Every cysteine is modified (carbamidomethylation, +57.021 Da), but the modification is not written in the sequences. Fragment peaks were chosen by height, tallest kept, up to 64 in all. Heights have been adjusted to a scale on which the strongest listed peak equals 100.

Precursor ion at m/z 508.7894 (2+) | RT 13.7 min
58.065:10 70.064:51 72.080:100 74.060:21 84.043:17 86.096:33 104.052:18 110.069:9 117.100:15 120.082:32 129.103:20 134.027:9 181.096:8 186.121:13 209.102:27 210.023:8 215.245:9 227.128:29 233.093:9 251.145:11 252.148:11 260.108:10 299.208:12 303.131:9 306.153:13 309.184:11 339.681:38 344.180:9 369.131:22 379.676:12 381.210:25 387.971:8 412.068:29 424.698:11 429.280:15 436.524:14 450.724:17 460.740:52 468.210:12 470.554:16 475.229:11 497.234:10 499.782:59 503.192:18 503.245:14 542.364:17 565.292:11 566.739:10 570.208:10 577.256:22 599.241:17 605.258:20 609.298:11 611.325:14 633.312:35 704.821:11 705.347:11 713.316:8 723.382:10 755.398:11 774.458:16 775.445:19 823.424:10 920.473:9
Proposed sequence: ELTMLGKPK
Confidence in the match: 98%
Calculated mass: 1015.5736 Da | Precursor mass error: -9.2 ppm | Explained intensity: 24% | Precursor neutral mass: 1015.564 Da
Interpreted peaks: 429.280 -> y4, 542.364 -> y5 +L, 774.458 -> y7 +TM, 344.180 -> b3 +ELT, 129.103 -> y1-H2O, 499.782 -> parent-H2O 2+, 299.208 -> int(LGK), 70.064 -> immonium P, 74.060 -> immonium T, 84.043 -> immonium E-H2O, 86.096 -> immonium L/I, 104.052 -> immonium M

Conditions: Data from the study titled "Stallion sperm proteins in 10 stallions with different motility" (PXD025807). Derived from Equus caballus. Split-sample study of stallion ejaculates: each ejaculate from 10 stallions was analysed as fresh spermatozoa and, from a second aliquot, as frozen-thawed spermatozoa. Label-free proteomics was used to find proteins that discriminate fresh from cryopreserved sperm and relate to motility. Experimental condition: material: spermatozoa; method: reversed-phase UHPLC, positive ESI, Q-TOF, auto MS/MS, label-free. Digestion was done with trypsin. Fragmentation was carried out by CID.